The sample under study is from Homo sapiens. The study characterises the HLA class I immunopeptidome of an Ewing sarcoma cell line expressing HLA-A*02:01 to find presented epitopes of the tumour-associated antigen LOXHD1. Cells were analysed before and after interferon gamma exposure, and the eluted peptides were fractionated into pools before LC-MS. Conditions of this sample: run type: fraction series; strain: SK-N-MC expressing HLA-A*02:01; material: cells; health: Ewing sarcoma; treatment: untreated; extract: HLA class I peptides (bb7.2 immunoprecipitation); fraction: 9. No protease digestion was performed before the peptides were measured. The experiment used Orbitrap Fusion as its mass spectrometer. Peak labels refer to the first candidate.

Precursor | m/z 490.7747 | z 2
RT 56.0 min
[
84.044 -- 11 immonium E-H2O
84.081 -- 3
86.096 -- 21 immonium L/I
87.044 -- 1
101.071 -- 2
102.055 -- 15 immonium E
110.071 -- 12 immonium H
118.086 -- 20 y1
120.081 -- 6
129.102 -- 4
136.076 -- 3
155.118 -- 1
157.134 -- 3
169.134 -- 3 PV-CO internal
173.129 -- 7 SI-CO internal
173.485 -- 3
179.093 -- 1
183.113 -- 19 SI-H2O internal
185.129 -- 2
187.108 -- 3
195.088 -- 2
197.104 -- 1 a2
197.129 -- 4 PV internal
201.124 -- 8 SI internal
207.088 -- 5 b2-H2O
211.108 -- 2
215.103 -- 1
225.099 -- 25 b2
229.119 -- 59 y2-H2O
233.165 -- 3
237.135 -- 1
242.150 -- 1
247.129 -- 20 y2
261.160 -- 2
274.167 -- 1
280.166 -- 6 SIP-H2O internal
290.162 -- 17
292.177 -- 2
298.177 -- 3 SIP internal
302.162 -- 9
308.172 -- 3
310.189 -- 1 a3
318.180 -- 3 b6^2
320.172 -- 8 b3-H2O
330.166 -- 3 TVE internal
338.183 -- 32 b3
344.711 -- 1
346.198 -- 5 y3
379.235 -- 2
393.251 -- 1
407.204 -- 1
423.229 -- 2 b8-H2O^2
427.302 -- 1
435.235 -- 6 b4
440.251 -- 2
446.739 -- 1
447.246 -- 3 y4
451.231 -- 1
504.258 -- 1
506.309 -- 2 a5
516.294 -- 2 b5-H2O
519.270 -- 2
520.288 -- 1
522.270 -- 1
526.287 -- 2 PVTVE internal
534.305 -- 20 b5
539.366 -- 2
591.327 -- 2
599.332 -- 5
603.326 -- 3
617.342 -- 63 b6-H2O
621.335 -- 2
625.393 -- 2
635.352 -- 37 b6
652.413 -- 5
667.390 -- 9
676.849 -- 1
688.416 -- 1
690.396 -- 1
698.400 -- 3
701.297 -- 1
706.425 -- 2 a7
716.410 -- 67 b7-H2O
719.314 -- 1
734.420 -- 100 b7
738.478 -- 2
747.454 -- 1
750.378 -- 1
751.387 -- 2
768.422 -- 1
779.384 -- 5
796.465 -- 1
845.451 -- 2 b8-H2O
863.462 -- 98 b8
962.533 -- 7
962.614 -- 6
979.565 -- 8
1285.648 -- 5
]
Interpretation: HSIPVTVEV, confident
Mods: none | Precursor mass error: +1.0 ppm | Share of listed intensity explained: 80% | Bonds covered: 7 of 8 | From protein: Histone deacetylase 5 (HDAC5, Q9UQL6) | Protein's organism: Homo sapiens | Observed mass: 979.535 Da